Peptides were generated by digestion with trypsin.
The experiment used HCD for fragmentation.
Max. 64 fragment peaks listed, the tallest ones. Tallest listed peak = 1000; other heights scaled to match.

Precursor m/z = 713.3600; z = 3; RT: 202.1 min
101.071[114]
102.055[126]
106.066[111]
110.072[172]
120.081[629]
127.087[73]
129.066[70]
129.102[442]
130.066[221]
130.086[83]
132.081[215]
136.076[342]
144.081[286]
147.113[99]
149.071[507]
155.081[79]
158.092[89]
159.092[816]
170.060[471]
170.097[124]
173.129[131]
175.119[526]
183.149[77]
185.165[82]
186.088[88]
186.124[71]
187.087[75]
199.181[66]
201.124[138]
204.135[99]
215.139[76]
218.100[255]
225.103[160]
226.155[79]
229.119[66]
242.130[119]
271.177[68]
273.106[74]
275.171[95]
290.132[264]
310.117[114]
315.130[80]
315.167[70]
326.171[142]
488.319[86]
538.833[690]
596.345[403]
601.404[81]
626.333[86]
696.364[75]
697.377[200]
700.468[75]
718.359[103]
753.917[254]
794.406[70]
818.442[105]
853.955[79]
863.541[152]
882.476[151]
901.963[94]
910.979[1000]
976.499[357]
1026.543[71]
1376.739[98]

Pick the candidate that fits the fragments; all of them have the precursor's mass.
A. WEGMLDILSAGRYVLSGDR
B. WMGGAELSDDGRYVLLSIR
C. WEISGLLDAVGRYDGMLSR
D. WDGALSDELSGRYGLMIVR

Choice B (WMGGAELSDDGRYVLLSIR). Counting the matched b and y ions gives 2 for A, 14 for B, 2 for C and 3 for D.

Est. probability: 0.99
Fragment matches: 101.071 internal GA-28, 102.055 immonium E, 129.066 internal GA, 136.076 immonium Y, 158.092 y1-17, 159.092 immonium W, 173.129 internal LS-28, 175.119 y1, 186.088 internal GGA, 201.124 internal LS, 271.177 y2-17, 290.132 a2, 315.130 internal GGAE, 488.319 y4, 538.833 y9^2, 596.345 y10^2, 601.404 y5, 697.377 y12^2, 700.468 y6, 753.917 y13^2, 818.442 y14^2, 853.955 y15^2, 863.541 y7, 882.476 y16^2, 910.979 y17^2, 976.499 y18^2